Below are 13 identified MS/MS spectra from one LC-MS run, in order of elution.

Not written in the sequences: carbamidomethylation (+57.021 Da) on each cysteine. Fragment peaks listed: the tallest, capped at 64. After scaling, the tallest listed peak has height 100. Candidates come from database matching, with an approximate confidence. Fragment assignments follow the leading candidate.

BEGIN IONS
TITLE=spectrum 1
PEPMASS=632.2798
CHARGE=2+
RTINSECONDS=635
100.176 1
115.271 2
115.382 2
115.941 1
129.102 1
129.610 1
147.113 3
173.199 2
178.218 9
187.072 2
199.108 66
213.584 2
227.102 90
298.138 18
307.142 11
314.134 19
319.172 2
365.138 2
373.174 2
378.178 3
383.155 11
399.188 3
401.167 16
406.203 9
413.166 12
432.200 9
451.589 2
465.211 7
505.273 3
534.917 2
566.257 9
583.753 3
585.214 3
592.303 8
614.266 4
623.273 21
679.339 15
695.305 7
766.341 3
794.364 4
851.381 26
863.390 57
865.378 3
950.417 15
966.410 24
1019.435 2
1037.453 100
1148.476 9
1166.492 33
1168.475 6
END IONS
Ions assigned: 1037.453 y10 | 227.102 b2 | 199.108 a2 | 863.390 y8 | 1166.492 y11 | 623.273 parent-H2O^2 | 314.134 b3 | 298.138 internal PAE | 401.167 b4 | 950.417 y9 | 383.155 b4-H2O | 307.142 y2 | 566.257 y5 | 1148.476 y11-H2O | 432.200 y8^2 | 465.211 y4 | 695.305 y6 | 583.753 y11^2 | 378.178 y3 | 147.113 y1 | 399.188 internal PAET | 766.341 y7 | 1019.435 y10-H2O | 373.174 a4 | 129.102 y1-H2O
Candidate: PESSPAETSACK [very strong]
Mass error: +0.1 ppm
Bonds covered: 11 of 11

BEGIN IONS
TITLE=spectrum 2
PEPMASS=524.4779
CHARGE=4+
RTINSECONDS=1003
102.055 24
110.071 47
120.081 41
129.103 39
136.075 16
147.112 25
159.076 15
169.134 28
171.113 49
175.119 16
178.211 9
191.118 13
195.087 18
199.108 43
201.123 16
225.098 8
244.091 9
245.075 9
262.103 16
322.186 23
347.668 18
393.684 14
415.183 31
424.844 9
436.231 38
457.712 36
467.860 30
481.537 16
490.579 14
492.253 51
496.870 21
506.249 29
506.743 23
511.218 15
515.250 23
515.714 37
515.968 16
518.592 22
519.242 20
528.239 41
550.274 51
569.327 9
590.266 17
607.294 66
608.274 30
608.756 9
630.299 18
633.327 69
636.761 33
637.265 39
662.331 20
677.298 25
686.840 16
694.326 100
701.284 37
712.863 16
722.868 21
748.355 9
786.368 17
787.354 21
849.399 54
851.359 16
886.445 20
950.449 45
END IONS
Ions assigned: 694.326 y6 | 607.294 y5 | 550.274 y4 | 110.071 imm H | 528.239 b9^2 | 120.081 imm F | 637.265 b11^2 13C | 436.231 y3 | 701.284 b12^2 | 636.761 b11^2 | 467.860 b12^3 | 677.298 y6-NH3 | 102.055 imm E | 322.186 y2 | 496.870 b13^3 | 195.087 b2 | 347.668 y6^2 | 590.266 y5-NH3 | 175.119 y1 | 136.075 imm Y | 424.844 b11^3
Candidate: HGVSMKHYDCGESGNNFR [very strong]
Mass error: +1.4 ppm
Bonds covered: 9 of 17

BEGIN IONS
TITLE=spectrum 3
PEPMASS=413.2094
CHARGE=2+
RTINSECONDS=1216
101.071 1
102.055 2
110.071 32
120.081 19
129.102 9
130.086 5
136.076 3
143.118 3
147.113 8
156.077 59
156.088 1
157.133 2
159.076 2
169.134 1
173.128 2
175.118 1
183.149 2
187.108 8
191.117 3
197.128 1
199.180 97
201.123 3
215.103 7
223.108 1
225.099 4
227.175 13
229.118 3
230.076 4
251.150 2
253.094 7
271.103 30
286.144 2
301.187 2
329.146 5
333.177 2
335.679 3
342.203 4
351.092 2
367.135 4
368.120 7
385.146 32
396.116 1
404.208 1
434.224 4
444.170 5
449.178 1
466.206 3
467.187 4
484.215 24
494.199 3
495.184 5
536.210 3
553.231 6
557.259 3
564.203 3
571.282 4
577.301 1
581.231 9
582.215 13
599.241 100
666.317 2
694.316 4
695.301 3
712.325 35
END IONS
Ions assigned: 599.241 y5 | 199.180 a2 | 156.077 y1 | 712.325 y6 | 385.146 y3 | 110.071 imm H | 271.103 y2 | 484.215 y4 | 227.175 b2 | 582.215 y5-NH3 | 581.231 y5-H2O | 187.108 internal DV-CO | 215.103 internal DV | 368.120 y3-NH3 | 253.094 y2-H2O | 444.170 internal DVND | 329.146 internal DVN | 694.316 y6-H2O | 367.135 y3-H2O | 342.203 b3 | 467.187 y4-NH3 | 230.076 internal ND | 229.118 internal ID | 201.123 internal ID-CO | 695.301 y6-NH3 | 466.206 y4-H2O | 404.208 parent-H2O^2
Candidate: IIDVNDH [very strong]
Mass error: +1.7 ppm
Bonds covered: 6 of 6

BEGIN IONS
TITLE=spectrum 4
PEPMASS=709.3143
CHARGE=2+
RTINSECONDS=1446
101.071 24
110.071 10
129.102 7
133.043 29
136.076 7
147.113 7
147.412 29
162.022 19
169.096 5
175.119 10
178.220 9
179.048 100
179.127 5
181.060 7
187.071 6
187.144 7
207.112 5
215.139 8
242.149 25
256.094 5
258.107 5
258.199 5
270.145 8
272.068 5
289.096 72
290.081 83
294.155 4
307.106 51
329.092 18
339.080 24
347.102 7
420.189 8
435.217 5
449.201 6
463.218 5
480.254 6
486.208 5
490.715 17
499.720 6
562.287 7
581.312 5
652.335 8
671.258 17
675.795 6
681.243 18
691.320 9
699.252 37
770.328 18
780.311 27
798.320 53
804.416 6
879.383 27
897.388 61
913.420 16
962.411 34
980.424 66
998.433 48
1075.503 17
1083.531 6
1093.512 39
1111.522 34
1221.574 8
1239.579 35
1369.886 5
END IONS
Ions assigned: 179.048 y1 | 290.081 y2-NH3 | 289.096 y2-H2O | 980.424 b10-H2O | 897.388 b9 | 798.320 b8 | 307.106 y2 | 998.433 b10 | 1093.512 b11-H2O | 699.252 b7 | 1239.579 b12 | 1111.522 b11 | 133.043 imm C(cam) | 780.311 b8-H2O | 879.383 b9-H2O | 242.149 internal LQ | 101.071 imm Q | 329.092 b3-H2O | 770.328 a8 | 681.243 b7-H2O | 490.715 b10-H2O^2 | 671.258 a7 | 110.071 imm H | 215.139 internal TL | 420.189 y3 | 1221.574 b12-H2O | 187.144 internal TL-CO | 347.102 b3 | 499.720 b10^2 | 1083.531 a11 | 449.201 b9^2 | 187.071 b2 | 294.155 internal GHV
Candidate: EGCASGHVVTLQC [very strong]
Mass error: +1.0 ppm
Bonds covered: 8 of 12

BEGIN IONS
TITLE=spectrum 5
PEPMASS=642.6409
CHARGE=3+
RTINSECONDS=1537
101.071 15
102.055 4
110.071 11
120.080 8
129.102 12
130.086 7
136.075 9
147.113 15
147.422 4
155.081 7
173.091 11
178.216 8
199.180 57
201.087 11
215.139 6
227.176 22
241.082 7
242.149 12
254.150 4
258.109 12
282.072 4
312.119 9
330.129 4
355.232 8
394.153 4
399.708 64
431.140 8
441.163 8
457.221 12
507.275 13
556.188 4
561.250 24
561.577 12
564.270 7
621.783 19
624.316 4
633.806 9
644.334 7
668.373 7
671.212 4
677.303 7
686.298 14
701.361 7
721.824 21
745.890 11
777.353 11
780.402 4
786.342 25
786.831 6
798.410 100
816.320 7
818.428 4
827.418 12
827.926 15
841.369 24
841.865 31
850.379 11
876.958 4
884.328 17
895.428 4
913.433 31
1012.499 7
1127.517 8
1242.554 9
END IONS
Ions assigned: 798.410 y8 | 399.708 y8^2 | 199.180 a2 | 841.865 y16-NH3^2 | 913.433 y9 | 786.342 y15^2 | 841.369 y16-H2O^2 | 227.176 b2 | 721.824 y14^2 | 621.783 y12^2 | 101.071 imm Q | 147.113 y1 | 686.298 y13^2 | 507.275 y5 | 258.109 internal QE | 457.221 y9^2 | 129.102 y1-H2O | 242.149 internal LQ | 173.091 internal EA-CO | 850.379 y16^2 | 201.087 internal EA | 110.071 imm H | 1242.554 y12 | 312.119 internal EAE-H2O | 1127.517 y11 | 355.232 b3 | 431.140 internal AEDD | 155.081 internal PG | 701.361 y7 | 564.270 y11^2 | 677.303 y13-H2O^2 | 644.334 y6 | 130.086 y1-NH3 | 1012.499 y10 | 786.831 y15^2 13C | 102.055 imm E | 895.428 y9-H2O | 780.402 y8-H2O | 330.129 internal EAE
Candidate: LLQEAEDDVDPGHSSSVK [very strong]
Mass error: -0.3 ppm
Bonds covered: 13 of 17

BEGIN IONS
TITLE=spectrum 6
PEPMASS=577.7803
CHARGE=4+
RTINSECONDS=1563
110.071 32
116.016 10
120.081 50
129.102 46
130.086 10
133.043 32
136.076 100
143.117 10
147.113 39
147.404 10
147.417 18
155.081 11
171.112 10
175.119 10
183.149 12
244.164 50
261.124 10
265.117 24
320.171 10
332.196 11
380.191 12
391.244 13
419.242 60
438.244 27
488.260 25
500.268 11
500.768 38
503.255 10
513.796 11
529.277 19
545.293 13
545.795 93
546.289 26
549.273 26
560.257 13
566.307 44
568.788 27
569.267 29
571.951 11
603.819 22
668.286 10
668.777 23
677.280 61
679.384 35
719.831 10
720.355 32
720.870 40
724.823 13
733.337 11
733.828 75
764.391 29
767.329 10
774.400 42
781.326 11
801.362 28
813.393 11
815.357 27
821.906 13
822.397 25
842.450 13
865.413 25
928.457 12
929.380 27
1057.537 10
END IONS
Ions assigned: 136.076 imm Y | 733.828 b12^2 | 677.280 b11^2 | 419.242 b3 | 244.164 y2 | 120.081 imm F | 129.102 y1-H2O | 566.307 y5 | 720.870 y12^2 | 147.113 y1 | 679.384 y6 | 110.071 imm H | 133.043 imm C(cam) | 764.391 y13^2 | 438.244 y4 | 815.357 b13^2 | 549.273 y5-NH3 | 865.413 y15^2 | 822.397 y14^2 13C | 668.777 b11-NH3^2 | 603.819 y10^2 | 821.906 y14^2 | 724.823 b12-H2O^2 | 391.244 a3 | 842.450 y7 | 813.393 y14-NH3^2 | 781.326 b6 | 320.171 b2 | 668.286 b11-H2O^2 | 130.086 y1-NH3
Candidate: RYVCSN[+0.9840]SFSHNLYLQGHPK [very strong]
Mass error: +2.9 ppm
Bonds covered: 14 of 18

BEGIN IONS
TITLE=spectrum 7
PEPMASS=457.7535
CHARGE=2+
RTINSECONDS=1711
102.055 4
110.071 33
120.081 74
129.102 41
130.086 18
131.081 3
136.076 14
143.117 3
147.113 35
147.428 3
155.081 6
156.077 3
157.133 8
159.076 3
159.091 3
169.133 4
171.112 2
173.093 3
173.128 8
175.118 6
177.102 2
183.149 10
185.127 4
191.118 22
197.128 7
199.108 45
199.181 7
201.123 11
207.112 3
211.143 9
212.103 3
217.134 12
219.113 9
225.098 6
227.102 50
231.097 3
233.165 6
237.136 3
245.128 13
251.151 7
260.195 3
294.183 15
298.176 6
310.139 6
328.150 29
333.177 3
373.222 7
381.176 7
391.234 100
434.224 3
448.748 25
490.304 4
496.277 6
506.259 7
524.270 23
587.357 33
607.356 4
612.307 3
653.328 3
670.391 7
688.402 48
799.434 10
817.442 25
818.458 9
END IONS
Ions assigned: 391.234 y3 | 120.081 imm F | 227.102 b2 | 688.402 y6 | 199.108 a2 | 129.102 y1-H2O | 147.113 y1 | 587.357 y5 | 328.150 b3 | 817.442 y7 | 448.748 parent-H2O^2 | 524.270 b5 | 130.086 y1-NH3 | 294.183 y2 | 245.128 internal PF | 217.134 internal PF-CO | 799.434 y7-H2O | 818.458 y7 13C | 506.259 b5-H2O | 197.128 internal PV | 373.222 y3-H2O | 670.391 y6-H2O | 496.277 a5 | 298.176 internal TPV | 310.139 b3-H2O | 102.055 imm E | 169.133 internal PV-CO | 490.304 y4 | 231.097 internal ET
Candidate: PETPVPFK [very strong]
Mass error: +1.7 ppm
Bonds covered: 7 of 7

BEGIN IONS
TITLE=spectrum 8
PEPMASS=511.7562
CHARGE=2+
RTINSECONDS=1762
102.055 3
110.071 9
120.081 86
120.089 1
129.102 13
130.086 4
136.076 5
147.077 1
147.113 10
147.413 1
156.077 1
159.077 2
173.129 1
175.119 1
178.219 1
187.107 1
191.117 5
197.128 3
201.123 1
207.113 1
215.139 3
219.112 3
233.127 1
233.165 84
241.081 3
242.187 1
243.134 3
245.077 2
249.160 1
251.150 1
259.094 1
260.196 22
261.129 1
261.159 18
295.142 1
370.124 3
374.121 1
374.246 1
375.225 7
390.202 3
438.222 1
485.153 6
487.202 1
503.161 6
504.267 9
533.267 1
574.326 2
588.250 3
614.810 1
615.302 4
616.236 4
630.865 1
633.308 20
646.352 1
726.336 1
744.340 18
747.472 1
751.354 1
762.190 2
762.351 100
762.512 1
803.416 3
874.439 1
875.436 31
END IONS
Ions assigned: 762.351 y6 | 120.081 imm F | 233.165 a2 | 875.436 y7 | 260.196 y2 | 633.308 y5 | 261.159 b2 | 744.340 y6-H2O | 129.102 y1-H2O | 147.113 y1 | 504.267 y4 | 375.225 y3 | 503.161 internal EEED | 615.302 y5-H2O | 130.086 y1-NH3 | 215.139 internal LE-CO | 241.081 internal EE-H2O | 243.134 internal LE | 102.055 imm E | 390.202 b3 | 245.077 internal ED | 374.121 internal EED | 242.187 y2-H2O | 259.094 internal EE | 438.222 y7^2 | 487.202 internal EEDL
Candidate: FLEEEDLK [very strong]
Mass error: +1.0 ppm
Bonds covered: 7 of 7

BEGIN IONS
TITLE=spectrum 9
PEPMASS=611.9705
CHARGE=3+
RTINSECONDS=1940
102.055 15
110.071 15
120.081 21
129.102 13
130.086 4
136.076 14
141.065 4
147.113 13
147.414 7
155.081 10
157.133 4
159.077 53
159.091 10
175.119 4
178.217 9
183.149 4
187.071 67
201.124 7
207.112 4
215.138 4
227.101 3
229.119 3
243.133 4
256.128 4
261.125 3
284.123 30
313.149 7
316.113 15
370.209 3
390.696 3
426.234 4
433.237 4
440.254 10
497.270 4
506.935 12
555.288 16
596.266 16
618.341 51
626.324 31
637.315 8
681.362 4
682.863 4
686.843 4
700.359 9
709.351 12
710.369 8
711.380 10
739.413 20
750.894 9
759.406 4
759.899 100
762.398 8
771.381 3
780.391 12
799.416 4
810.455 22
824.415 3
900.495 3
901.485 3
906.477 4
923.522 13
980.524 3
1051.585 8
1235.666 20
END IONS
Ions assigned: 759.899 y16^2 | 187.071 b2 | 159.077 a2 | 618.341 y13^2 | 626.324 y6 | 284.123 internal EPG | 810.455 y8 | 739.413 y7 | 1235.666 y13 | 555.288 y5 | 102.055 imm E | 110.071 imm H | 316.113 b3 | 147.113 y1 | 923.522 y9 | 129.102 y1-H2O | 506.935 y16^3 | 155.081 internal PG | 711.380 y15^2 | 440.254 y4 | 750.894 y16-H2O^2 | 1051.585 y11 | 313.149 internal PSGA | 426.234 internal PSGAL | 130.086 y1-NH3 | 497.270 internal PSGALA | 682.863 y14^2 | 824.415 y17^2 | 227.101 internal EP | 370.209 y7^2
Candidate: DAEPGEPSGALALAN[+0.9840]GHVK [very strong]
Mass error: -0.4 ppm
Bonds covered: 13 of 18

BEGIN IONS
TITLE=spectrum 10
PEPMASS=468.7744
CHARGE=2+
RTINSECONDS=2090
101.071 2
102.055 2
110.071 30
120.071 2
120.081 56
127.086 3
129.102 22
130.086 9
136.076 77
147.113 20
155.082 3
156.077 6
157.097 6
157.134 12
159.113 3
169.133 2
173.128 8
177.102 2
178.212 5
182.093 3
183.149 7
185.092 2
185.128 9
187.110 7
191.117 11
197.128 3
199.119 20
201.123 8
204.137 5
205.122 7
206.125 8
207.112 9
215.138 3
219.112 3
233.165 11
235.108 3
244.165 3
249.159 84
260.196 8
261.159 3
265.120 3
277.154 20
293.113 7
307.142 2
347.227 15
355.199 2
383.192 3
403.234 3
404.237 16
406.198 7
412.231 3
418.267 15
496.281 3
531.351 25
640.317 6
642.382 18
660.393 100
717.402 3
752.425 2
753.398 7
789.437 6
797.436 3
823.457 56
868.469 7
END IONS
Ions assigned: 660.393 y6 | 249.159 a2 | 136.076 imm Y | 823.457 y7 | 531.351 y5 | 129.102 y1-H2O | 147.113 y1 | 277.154 b2 | 642.382 y6-H2O | 347.227 y3 | 418.267 y4 | 157.134 internal LA-CO | 185.128 internal LA | 130.086 y1-NH3 | 260.196 y2 | 201.123 y4-NH3^2 | 293.113 internal YE | 406.198 b3 | 412.231 y7^2 | 265.120 internal YE-CO | 102.055 imm E
Candidate: LYELASLK [very strong]
Mass error: +1.6 ppm
Bonds covered: 7 of 7

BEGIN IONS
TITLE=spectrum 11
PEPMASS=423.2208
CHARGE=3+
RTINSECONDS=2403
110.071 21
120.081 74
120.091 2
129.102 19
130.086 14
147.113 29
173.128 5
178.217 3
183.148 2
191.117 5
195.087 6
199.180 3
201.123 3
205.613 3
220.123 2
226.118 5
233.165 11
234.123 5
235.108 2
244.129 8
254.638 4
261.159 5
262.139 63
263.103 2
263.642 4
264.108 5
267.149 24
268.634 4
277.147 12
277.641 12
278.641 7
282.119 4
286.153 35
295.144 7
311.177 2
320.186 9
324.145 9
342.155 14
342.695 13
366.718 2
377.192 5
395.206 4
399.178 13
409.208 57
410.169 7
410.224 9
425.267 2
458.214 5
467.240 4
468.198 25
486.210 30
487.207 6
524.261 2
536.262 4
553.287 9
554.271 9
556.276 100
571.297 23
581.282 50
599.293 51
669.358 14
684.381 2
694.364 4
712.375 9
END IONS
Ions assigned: 556.276 y4 | 120.081 imm F | 262.139 y2 | 409.208 y3 | 599.293 b6 | 581.282 b6-H2O | 486.210 b5 | 147.113 y1 | 468.198 b5-H2O | 267.149 internal FF-CO | 571.297 a6 | 110.071 imm H | 129.102 y1-H2O | 342.155 b3 | 669.358 y5 | 130.086 y1-NH3 | 399.178 b4 | 233.165 internal IF-CO | 324.145 b3-H2O | 712.375 b7 | 244.129 y2-H2O | 278.641 y4^2 | 410.169 internal FFD | 295.144 internal FF | 487.207 b5 13C | 195.087 internal HG | 261.159 internal IF | 173.128 internal SI-CO | 458.214 a5 | 264.108 internal HGS-H2O | 395.206 internal HGSI | 282.119 internal HGS | 694.364 b7-H2O | 201.123 internal SI | 263.103 internal FD | 684.381 a7 | 235.108 internal FD-CO
Candidate: GFHGSIIFFDK [very strong]
Mass error: +0.7 ppm
Bonds covered: 8 of 10

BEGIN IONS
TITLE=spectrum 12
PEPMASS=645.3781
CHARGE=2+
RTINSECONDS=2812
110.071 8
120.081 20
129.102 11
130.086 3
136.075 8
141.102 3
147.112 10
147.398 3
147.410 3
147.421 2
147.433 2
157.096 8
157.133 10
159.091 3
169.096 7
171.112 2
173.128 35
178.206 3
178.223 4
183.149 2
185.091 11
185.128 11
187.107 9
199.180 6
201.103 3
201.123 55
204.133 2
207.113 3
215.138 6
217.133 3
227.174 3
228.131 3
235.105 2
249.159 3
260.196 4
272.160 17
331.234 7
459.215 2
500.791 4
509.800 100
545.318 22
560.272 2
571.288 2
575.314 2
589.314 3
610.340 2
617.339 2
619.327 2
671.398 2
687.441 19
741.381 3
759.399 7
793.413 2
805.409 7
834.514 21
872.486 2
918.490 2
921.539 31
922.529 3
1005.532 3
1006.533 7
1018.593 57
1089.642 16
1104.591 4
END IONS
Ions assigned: 509.800 y10^2 | 1018.593 y10 | 201.123 b2 | 173.128 a2 | 921.539 y9 | 545.318 y11^2 | 834.514 y8 | 120.081 imm F | 687.441 y7 | 272.160 b3 | 129.102 y1-H2O | 185.091 internal PS | 185.128 internal LA | 157.133 internal LA-CO | 147.112 y1 | 157.096 internal PS-CO | 331.234 y3 | 169.096 internal AP | 260.196 y2 | 500.791 y10-H2O^2 | 141.102 internal AP-CO | 207.113 internal SF-CO | 922.529 y9 13C | 130.086 y1-NH3 | 235.105 internal SF | 171.112 internal VA
Candidate: SLAPSFGSLVALK [very strong]
Mass error: +2.0 ppm
Bonds covered: 8 of 12

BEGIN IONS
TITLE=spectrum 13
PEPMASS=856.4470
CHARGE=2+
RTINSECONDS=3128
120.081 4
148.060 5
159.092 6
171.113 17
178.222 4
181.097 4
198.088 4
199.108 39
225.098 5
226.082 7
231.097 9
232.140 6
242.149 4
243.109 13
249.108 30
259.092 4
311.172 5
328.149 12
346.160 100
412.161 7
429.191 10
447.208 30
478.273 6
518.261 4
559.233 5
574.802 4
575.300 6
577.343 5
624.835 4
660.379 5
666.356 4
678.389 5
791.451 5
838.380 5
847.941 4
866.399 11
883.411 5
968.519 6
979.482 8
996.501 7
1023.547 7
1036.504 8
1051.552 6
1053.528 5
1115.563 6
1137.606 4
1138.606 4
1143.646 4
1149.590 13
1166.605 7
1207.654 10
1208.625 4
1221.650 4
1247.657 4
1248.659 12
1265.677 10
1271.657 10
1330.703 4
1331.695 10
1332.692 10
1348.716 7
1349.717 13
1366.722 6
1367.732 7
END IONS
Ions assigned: 346.160 y3 | 199.108 internal TP | 249.108 y2 | 447.208 y4 | 171.113 internal LG | 243.109 b2 | 1149.590 b10-NH3 | 1248.659 b11-NH3 | 328.149 y3-H2O | 866.399 b7-NH3 | 1265.677 b11 | 429.191 b3 | 231.097 y2-H2O | 979.482 b8-NH3 | 1036.504 b9-NH3 | 1166.605 b10 | 1367.732 b12 13C | 1348.716 b12-H2O | 996.501 b8 | 226.082 b2-NH3 | 1023.547 y10 | 412.161 b3-NH3 | 575.300 b10-NH3^2 | 159.092 imm W | 968.519 a8 | 1366.722 b12 | 559.233 b4-NH3 | 883.411 b7 | 1053.528 b9 | 148.060 y1 | 225.098 b2-H2O | 518.261 b9-H2O^2 | 574.802 b10-H2O^2 | 120.081 imm F | 1138.606 a10 | 1247.657 b11-H2O | 624.835 b11-NH3^2 | 181.097 internal TP-H2O
Candidate: QNWFLGHLGLVTPTE [very strong]
Mass error: +3.8 ppm
Bonds covered: 11 of 14

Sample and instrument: The sample: run type: standard; material: synthetic tryptic peptide pool. MS instrument: Orbitrap Fusion ETD | fragmentation: HCD. Material: synthetic peptides.